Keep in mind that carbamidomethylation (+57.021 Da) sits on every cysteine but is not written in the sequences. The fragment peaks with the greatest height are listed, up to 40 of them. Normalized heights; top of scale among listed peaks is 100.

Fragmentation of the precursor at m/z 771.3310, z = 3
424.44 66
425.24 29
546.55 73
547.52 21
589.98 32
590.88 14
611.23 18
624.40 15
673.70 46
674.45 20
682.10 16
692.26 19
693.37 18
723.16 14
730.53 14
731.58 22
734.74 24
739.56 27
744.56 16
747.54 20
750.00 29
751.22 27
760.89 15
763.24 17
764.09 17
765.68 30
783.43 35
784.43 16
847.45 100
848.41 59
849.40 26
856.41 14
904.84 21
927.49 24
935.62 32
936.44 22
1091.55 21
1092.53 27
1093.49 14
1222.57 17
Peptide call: QQSVPAASSYDSPM[+15.9949]PPSM[+15.9949]EDR [fairly confident]
PTMs: oxidation on M14 and oxidation on M18 | Chemical formula: C94H146N26O38S2 | Calculated mass: 2310.9733 Da | Bond coverage: 6 of 20 | Protein match: Ankyrin repeat domain-containing protein 11 (ANKRD11, Q6UB99) | Protein's organism: Homo sapiens | Precursor neutral mass: 2310.971 Da | Order not shown by the fragments: Q2-V4, P5-S9, Y10-D11, P13-M14, P15-R21
Peak labels: 424.44 y7(2+) | 546.55 y9(2+) | 589.98 y10(2+) | 611.23 b6 or b12(2+) | 765.68 precursor-18(3+) | 847.45 y7 | 848.41 y7 M+1 | 856.41 b9 | 935.62 y17(2+) | 1091.55 y9 | 1092.53 y20(2+)

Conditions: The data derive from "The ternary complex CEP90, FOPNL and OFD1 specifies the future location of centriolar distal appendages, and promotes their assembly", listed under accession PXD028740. Origin (species): Homo sapiens. Proteolysis: trypsin. Mass spectrometer Orbitrap Fusion, fragmentation CID. Fragments were measured at unit resolution, so match them within 0.5 m/z.